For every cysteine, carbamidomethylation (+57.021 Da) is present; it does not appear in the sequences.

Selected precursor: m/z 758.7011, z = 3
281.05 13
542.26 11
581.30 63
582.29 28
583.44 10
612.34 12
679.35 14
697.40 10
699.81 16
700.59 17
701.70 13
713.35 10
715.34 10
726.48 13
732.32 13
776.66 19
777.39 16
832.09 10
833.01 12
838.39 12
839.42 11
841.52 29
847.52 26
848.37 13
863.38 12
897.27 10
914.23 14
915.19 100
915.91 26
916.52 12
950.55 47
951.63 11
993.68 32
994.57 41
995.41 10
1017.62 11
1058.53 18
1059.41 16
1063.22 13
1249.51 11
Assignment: GTESAFEGEYTHHK(+4)DPGIYK(+4)
Confidence: 90%
Could also be: none found
Mods: a SILAC label on K14 and a SILAC label on K20
Calculated mass: 2273.0840 Da
Bond coverage: 7 of 19
Protein: Methionine-R-sulfoxide reductase B3 (MSRB3, Q8IXL7)
Observed mass: 2273.081 Da
Fragment annotation: 581.30 [y5+], 582.29 [y5+ isotope], 679.35 [y6-NH3+], 777.39 [y13++], 838.39 [b15-H2O++], 841.52 [y14++], 847.52 [b15++], 915.19 [y15++], 950.55 [y16++], 993.68 [y17++], 1058.53 [y18++]

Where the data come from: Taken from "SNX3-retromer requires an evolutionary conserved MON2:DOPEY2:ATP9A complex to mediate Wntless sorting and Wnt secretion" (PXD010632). Sampled organism(s): Homo sapiens. The sample: strain: RPE-1; material: cell lysate; extract: GFP nanotrap immunoprecipitation; silac channels: GFP (light), GFP-SNX3 (medium), GFP-SNX12 (heavy). Peptides were generated by digestion with trypsin. Recorded with CID fragmentation (instrument: LTQ Orbitrap Velos). Low-resolution MS/MS; allow 0.5 m/z on fragment masses.